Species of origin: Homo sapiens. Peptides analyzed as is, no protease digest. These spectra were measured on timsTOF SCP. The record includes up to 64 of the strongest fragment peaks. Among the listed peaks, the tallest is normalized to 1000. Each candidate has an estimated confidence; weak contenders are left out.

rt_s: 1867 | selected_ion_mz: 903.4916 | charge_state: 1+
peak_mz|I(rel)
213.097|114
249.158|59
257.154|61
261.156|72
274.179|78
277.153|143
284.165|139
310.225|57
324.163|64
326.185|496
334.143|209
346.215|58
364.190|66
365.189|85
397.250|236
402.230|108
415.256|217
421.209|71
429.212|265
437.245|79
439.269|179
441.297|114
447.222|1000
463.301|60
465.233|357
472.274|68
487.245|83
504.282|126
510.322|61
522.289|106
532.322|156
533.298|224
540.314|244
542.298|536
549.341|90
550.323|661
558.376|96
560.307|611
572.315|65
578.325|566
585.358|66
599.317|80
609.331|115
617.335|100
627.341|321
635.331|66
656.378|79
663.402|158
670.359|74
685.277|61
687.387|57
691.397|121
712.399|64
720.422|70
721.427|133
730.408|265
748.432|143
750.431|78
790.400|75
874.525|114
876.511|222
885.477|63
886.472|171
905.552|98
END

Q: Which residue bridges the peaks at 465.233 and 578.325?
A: Gap: 113.092 | Match: leucine or isoleucine (L/I) | Residue mass: 113.084

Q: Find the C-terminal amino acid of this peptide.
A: Histidine, H.

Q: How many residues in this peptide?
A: A total of 8 residues.

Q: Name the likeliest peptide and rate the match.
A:
1) LYSTILGH 99%

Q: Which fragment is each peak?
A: 447.222 -> b4-H2O, 550.323 -> a5, 560.307 -> b5-H2O, 578.325 -> b5, 326.185 -> y3, 465.233 -> b4, 627.341 -> y6, 730.408 -> b7-H2O, 540.314 -> y5, 415.256 -> internal STIL, 439.269 -> y4, 886.472 -> prec-NH3, 663.402 -> a6, 748.432 -> b7, 277.153 -> b2, 691.397 -> b6, 609.331 -> y6-H2O, 213.097 -> y2, 522.289 -> y5-H2O, 437.245 -> a4, 790.400 -> y7, 720.422 -> a7, 364.190 -> b3, 885.477 -> prec-H2O, 249.158 -> a2

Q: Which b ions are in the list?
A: b2, b3, b4, b5, b6 and b7.

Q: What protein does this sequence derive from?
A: Transmembrane protein 248 (TMEM248, Q9NWD8), residues 136 to 143.

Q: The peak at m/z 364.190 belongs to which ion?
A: The peak at m/z 364.190 comes from b3, that is, the first 3 residues (LYS), charge 1+.

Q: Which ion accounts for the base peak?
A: At m/z 447.222 the ion is b4-H2O, which denotes the first 4 residues (LYST), charge 1+ after loss of water.